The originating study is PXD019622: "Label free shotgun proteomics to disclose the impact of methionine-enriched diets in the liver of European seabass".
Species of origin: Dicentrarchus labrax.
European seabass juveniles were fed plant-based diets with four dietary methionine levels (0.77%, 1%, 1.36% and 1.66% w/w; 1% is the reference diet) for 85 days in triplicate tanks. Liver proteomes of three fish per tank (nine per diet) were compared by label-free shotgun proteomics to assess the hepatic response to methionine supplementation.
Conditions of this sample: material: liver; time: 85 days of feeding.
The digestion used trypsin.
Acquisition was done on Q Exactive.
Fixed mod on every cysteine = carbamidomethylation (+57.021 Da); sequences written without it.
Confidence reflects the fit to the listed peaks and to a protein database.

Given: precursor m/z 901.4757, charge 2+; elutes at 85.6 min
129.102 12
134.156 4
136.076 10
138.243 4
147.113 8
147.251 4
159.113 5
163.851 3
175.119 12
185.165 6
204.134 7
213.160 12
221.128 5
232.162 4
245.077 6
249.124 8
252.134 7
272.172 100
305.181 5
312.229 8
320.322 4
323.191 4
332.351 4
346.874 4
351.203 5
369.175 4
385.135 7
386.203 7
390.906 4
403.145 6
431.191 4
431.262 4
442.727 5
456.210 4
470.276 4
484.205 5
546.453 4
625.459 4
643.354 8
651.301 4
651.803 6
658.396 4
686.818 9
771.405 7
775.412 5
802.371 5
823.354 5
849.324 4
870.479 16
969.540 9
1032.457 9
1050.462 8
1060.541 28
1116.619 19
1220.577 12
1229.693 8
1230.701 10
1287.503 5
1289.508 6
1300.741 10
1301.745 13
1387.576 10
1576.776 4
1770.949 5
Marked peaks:
ion	m/z
y1-H2O	129.102
y1	147.113
b2	245.077
b4-H2O	385.135
b4	403.145
int. VALF	431.262
b5-H2O	484.205
y5	643.354
y6	771.405
y7	870.479
y8	969.540
y9	1116.619
y10	1229.693
y10 isotope	1230.701
y11	1300.741
y11 isotope	1301.745
Match: DEGTVALFVVQNPERK
Certainty: 99%
Other candidates: n/a
PTMs: none
Formula: C79H128N22O26
Theoretical neutral mass: 1800.9370 Da
Precursor error: -0.1 ppm
Intensity explained: 27%
Bond coverage: 10 of 15
Protein's organism: Dicentrarchus labrax
Measured neutral mass: 1800.937 Da